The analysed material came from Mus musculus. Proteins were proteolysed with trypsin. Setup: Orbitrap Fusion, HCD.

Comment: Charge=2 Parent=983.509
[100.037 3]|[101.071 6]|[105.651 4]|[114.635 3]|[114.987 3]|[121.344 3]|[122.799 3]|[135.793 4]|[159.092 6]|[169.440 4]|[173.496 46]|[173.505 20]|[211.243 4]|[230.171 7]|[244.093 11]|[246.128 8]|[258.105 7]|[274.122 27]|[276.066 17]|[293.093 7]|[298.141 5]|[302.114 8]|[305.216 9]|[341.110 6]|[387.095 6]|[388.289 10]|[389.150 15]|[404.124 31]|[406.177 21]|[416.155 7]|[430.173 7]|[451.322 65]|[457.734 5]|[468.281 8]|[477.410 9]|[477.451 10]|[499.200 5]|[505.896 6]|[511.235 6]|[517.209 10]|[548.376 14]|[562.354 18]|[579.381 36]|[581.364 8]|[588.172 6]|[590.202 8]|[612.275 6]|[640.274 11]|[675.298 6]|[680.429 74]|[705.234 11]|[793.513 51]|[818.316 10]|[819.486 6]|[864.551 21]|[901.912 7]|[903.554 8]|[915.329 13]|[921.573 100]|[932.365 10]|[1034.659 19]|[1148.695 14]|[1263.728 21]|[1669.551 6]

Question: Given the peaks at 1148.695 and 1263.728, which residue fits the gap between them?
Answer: The spacing of 115.033 matches aspartate (D), whose residue mass is 115.027.

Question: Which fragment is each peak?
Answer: 921.573: y6, 680.429: y3, 451.322: y1, 793.513: y4, 579.381: y2, 404.124: internal C(+57.02)DQ, 274.122: b2, 864.551: y5, 1263.728: y9, 1034.659: y7, 562.354: y2-NH3, 276.066: internal C(+57.02)D, 389.150: b3, 1148.695: y8, 915.329: b7-NH3, 244.093: internal DQ, 517.209: b4, 932.365: b7, 818.316: b6, 305.216: intact tag, 590.202: internal C(+57.02)DQW, 246.128: a2, 903.554: y6-H2O, 302.114: internal WD, 430.173: internal DQW, 416.155: internal WDN, 101.071: imm(Q), 159.092: imm(W), 499.200: b4-H2O

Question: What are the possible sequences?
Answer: {"IC(+57.02)DQWDNLGALTQK(+304.21)": "99%"}